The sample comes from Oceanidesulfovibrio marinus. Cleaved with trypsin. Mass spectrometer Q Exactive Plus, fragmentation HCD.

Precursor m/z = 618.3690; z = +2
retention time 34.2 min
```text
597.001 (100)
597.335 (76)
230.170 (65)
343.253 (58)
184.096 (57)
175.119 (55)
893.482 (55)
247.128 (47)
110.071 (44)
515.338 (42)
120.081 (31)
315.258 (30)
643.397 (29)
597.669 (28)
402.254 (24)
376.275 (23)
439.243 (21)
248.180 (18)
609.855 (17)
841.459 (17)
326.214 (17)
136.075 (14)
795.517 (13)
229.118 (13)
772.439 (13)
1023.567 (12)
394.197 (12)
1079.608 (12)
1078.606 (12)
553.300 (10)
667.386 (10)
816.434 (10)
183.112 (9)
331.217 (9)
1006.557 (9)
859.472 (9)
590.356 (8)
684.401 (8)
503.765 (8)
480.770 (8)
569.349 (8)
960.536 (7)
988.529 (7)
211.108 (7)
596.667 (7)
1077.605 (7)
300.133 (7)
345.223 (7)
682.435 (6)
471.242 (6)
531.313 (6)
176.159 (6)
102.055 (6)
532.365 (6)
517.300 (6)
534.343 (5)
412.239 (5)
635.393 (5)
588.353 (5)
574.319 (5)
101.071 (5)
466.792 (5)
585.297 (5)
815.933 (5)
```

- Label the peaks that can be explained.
  102.055 → Imm-E
110.071 → Imm-H
175.119 → y1+
230.170 → tag ion
315.258 → a1+
343.253 → b1+
466.792 → b6++
531.313 → b7++
569.349 → b3+
609.855 → precursor-NH3++
667.386 → y5+
682.435 → b4+
795.517 → b5+
893.482 → y7+

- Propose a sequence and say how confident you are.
  [TMT6plex]-LPELLHER, probability 98%